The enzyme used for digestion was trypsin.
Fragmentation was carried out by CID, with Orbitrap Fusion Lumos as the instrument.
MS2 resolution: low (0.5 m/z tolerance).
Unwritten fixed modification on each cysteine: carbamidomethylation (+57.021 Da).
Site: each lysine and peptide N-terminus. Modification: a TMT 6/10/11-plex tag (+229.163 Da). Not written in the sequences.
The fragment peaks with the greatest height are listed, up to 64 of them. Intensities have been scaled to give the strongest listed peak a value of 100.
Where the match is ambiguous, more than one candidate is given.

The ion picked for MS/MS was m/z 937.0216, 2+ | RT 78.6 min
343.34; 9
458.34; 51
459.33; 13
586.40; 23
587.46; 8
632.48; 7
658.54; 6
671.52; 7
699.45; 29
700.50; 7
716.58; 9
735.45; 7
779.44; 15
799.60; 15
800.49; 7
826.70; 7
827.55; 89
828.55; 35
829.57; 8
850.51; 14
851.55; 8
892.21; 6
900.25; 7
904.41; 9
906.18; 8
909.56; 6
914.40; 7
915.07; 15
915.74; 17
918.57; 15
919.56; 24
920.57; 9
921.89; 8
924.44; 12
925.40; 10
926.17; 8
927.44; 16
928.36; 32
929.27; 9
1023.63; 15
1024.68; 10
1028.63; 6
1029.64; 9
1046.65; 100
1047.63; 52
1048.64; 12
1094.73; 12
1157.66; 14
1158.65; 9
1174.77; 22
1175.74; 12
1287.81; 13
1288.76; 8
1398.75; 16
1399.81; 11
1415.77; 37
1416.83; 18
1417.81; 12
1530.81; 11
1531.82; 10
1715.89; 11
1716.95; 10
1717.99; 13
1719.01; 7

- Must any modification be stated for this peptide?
  No modifications to list.

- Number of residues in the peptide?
  Residues: 14.

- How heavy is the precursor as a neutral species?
  The m/z less the proton mass (1.00728), all multiplied by 2, is 1872.029 Da.

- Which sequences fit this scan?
  LDQLQPVAFNETIR [99%]

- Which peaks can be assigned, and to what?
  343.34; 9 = b1
458.34; 51 = b2
459.33; 13 = b2+i
586.40; 23 = b3
587.46; 8 = b3+i
632.48; 7 = y5
658.54; 6 = unassigned
671.52; 7 = a4
699.45; 29 = b4
700.50; 7 = b4+i
716.58; 9 = unassigned
735.45; 7 = unassigned
779.44; 15 = y6
799.60; 15 = a5
800.49; 7 = unassigned
826.70; 7 = unassigned
827.55; 89 = b5
828.55; 35 = b5+i
829.57; 8 = unassigned
850.51; 14 = y7
851.55; 8 = y7+i
892.21; 6 = unassigned
900.25; 7 = unassigned
904.41; 9 = unassigned
906.18; 8 = unassigned
909.56; 6 = unassigned
914.40; 7 = unassigned
915.07; 15 = unassigned
915.74; 17 = unassigned
918.57; 15 = unassigned
919.56; 24 = unassigned
920.57; 9 = unassigned
921.89; 8 = unassigned
924.44; 12 = unassigned
925.40; 10 = unassigned
926.17; 8 = unassigned
927.44; 16 = unassigned
928.36; 32 = prec-H2O^2
929.27; 9 = unassigned
1023.63; 15 = b7
1024.68; 10 = b7+i
1028.63; 6 = y9-H2O
1029.64; 9 = y9-NH3
1046.65; 100 = y9
1047.63; 52 = y9+i
1048.64; 12 = unassigned
1094.73; 12 = b8
1157.66; 14 = y10-NH3
1158.65; 9 = y10-NH3+i
1174.77; 22 = y10
1175.74; 12 = y10+i
1287.81; 13 = y11
1288.76; 8 = y11+i
1398.75; 16 = y12-NH3
1399.81; 11 = y12-NH3+i
1415.77; 37 = y12
1416.83; 18 = y12+i
1417.81; 12 = unassigned
1530.81; 11 = y13
1531.82; 10 = y13+i
1715.89; 11 = unassigned
1716.95; 10 = unassigned
1717.99; 13 = unassigned
1719.01; 7 = unassigned